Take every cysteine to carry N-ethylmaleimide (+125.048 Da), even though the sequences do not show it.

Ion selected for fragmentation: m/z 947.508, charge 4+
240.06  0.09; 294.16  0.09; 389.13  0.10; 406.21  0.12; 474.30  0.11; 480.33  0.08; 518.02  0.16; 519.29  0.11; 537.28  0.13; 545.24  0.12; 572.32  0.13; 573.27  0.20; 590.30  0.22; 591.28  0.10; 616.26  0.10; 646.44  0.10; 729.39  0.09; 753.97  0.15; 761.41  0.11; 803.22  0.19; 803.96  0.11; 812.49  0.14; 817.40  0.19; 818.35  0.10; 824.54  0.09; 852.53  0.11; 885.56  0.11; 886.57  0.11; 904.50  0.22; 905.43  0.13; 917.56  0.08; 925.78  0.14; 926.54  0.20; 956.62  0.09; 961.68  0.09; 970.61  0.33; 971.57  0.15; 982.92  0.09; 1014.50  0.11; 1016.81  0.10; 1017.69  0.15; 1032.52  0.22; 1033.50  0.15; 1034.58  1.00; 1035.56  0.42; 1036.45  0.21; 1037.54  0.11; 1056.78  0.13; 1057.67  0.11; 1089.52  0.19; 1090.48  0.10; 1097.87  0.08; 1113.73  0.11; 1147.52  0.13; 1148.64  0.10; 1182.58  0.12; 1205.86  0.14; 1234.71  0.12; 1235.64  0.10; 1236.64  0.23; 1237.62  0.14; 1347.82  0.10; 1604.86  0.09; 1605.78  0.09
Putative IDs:
1) NSFGLAPAAPLQVHAPLSPNQTVEISLPLSTVGSVM[Oxidation]K - 0.90
Mods: oxidation on M36
Molecular formula: C169H276N44O52S
Calculated monoisotopic mass: 3786.0026 Da
Bonds covered: 11 of 36
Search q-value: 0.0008
Protein match: AP-1 complex subunit beta-1 (AP1B1, Q10567)
Protein's organism: Homo sapiens
Measured neutral mass: 3786.003 Da
What each peak is:
294.16 y2
389.13 b4-NH3
406.21 b4
480.33 y4
518.02 y10^2+
519.29 b5
537.28 y5
572.32 b6-H2O
573.27 b6-NH3
590.30 b6
591.28 b6 isotope
812.49 b9-NH3
824.54 y8
926.54 b10
1034.58 y10
1035.56 y10 isotope
1234.71 y12
1235.64 y12 isotope
1347.82 y13

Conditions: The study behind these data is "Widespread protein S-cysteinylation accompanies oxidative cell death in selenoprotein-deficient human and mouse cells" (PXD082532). Species in the dataset: Homo sapiens and Mus musculus. The sample: extract: in-gel tryptic digest. Proteolysis: trypsin. The mass spectrometer used was Orbitrap Fusion Lumos, with HCD as the fragmentation method. Fragment m/z values are accurate only to about 0.5.